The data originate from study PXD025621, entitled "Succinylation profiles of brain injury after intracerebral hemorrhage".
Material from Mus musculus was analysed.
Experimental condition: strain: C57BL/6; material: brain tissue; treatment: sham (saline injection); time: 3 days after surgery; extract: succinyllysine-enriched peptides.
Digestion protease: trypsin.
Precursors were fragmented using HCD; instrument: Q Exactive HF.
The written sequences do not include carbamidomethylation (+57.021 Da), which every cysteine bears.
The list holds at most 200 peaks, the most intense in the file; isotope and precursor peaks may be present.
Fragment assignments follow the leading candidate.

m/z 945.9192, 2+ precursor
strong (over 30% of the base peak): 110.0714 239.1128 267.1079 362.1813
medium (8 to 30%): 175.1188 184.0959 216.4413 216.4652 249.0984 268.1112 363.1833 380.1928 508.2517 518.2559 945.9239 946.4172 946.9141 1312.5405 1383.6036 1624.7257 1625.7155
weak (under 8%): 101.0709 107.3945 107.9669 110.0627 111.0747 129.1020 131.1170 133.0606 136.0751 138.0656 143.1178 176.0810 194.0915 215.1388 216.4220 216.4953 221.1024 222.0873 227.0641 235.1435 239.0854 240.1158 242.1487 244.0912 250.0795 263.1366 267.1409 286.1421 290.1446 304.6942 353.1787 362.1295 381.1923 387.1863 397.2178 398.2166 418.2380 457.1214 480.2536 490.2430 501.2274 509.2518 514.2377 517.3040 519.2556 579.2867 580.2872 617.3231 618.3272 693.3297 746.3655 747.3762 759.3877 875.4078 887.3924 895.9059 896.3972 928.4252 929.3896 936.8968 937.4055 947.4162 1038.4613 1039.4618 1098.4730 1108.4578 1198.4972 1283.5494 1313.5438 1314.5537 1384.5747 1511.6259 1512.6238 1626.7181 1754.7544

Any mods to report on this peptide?
Yes, it carries succinylation on K12.

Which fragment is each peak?
y1 +R = 175.1188, y2 +D = 290.1446, y3 +K[Succinyl] = 518.2559, y4 +V = 617.3231, y5 +E = 746.3655, y6 +E = 875.4078, y7 +Y = 1038.4613, y8 +C = 1198.4972, y9 +N = 1312.5405, y11 +QA = 1511.6259, y12 +L = 1624.7257, b2 +HE = 267.1079, b3 +L = 380.1928, b4 +Q = 508.2517, b5 +A = 579.2867, b6 +N = 693.3297, y3-NH3 = 501.2274, b2-H2O = 249.0984, b3-H2O = 362.1813, b4-H2O = 490.2430, a2 = 239.1128, a4 = 480.2536, prec-H2O++ = 936.8968, prec-NH3++ = 937.4055, internal LQ = 242.1487, imm Q = 101.0709, imm H = 110.0714, imm Y = 136.0751, imm H iso1 = 111.0747, a2 iso1 = 240.1158, b2 iso1 = 268.1112, b3-H2O iso1 = 363.1833, b3 iso1 = 381.1923, b4 iso1 = 509.2518, y3 iso1 = 519.2556, b5 iso1 = 580.2872, y4 iso1 = 618.3272, y7 iso1 = 1039.4618, y9 iso1 = 1313.5438, y9 iso2 = 1314.5537, y11 iso1 = 1512.6238, y12 iso1 = 1625.7155, y12 iso2 = 1626.7181

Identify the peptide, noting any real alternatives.
HELQANCYEEVK[Succinyl]DR
Certainty: firm, 99%

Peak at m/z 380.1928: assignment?
m/z 380.1928 is labelled b3, which refers to the first 3 residues (HEL), charge 1+.

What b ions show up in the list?
b2, b3, b4, b5 and b6.

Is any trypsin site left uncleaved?
None.

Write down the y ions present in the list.
y1, y2, y3, y4, y5, y6, y7, y8, y9, y11 and y12.